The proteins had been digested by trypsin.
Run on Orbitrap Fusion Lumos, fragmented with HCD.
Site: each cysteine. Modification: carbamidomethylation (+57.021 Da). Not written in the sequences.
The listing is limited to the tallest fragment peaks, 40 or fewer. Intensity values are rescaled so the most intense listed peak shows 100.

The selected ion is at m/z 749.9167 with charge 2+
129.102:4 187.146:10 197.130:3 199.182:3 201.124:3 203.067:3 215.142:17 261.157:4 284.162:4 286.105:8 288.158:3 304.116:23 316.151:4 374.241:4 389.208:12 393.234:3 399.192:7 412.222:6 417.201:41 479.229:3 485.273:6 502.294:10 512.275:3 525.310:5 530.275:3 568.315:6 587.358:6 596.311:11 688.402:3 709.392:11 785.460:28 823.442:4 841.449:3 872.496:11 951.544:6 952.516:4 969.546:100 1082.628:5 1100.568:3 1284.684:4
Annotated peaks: [(261.157, "y2+ +NK"), (374.241, "y3+ +I"), (587.358, "y6+ +GGV"), (688.402, "y7+ +T"), (785.460, "y8+ +P"), (393.234, "y8++"), (872.496, "y9+ +S"), (969.546, "y10+ +P"), (485.273, "y10++"), (1082.628, "y11+ +I"), (1284.684, "y13+ +SD"), (215.142, "b2+ +IT"), (417.201, "b4+ +SD"), (530.275, "b5+ +I"), (129.102, "y1-H2O+"), (951.544, "y10-H2O+"), (952.516, "y10-NH3+"), (197.130, "b2-H2O+"), (284.162, "b3-H2O+"), (399.192, "b4-H2O+"), (512.275, "b5-H2O+"), (187.146, "a2+"), (389.208, "a4+"), (502.294, "a5+"), (203.067, "int. SD"), (286.105, "int. TSD-H2O"), (304.116, "int. TSD"), (316.151, "int. SDI"), (412.222, "int. PTGGV"), (525.310, "int. PTGGVI")]
Top candidate: ITSDIPSPTGGVINK
Conf.: 99%
Modified residues: none; Intensity explained: 87%; Cleavages seen: 9 of 14; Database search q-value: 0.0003; Precursor neutral mass: 1497.819 Da; Stretches of unproven order: I1-T2, S3-D4, G10-V12, N14-K15